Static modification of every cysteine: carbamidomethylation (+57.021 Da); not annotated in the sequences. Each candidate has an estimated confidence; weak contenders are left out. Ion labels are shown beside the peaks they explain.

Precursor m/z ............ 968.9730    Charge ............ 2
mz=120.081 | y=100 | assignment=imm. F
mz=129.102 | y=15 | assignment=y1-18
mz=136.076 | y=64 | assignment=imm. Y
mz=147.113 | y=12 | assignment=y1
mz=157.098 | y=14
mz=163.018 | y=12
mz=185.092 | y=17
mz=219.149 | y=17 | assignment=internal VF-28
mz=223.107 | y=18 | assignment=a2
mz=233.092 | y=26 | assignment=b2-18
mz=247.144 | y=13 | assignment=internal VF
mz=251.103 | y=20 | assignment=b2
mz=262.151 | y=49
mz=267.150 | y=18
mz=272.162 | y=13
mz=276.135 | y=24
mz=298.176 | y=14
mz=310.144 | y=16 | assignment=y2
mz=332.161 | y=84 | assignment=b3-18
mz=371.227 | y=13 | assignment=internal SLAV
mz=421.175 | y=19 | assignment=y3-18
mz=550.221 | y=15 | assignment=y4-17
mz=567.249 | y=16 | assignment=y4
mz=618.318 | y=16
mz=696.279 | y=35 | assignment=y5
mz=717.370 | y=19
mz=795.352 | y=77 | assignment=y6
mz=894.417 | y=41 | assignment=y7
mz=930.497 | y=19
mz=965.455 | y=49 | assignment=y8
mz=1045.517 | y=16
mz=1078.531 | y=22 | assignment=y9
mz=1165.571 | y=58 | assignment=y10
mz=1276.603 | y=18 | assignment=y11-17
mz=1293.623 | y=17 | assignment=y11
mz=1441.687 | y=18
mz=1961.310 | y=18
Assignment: YSVFFQSLAVVEQEM(+31.99)K, probable, 90%
PTMs: dioxidation on M15; Theoretical neutral mass: 1935.9288 Da; Error: +1.4 ppm; Protein's organism: Homo sapiens; Order not shown by the fragments: Y1-S2, V3-F5, Q13-E14

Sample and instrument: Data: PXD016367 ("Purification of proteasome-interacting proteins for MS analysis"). Organism(s): Homo sapiens. The study screens for proteins that interact with the proteasome in human HCT116 cells. Cells with an endogenous PSMD6-EGFP-3xFLAG knock-in and untagged wild-type cells were formaldehyde cross-linked, and proteasome complexes were affinity-purified with anti-FLAG beads for LC-MS/MS, with wild type as the background control. Sample conditions: strain: HCT116; material: cells; genotype: PSMD6-EGFP-3xFLAG knock-in (homozygous); treatment: formaldehyde cross-linking 0.2%; extract: anti-FLAG pull-down, FLAG peptide elution. The protease here was trypsin. Fragmentation: HCD; instrument: Q Exactive.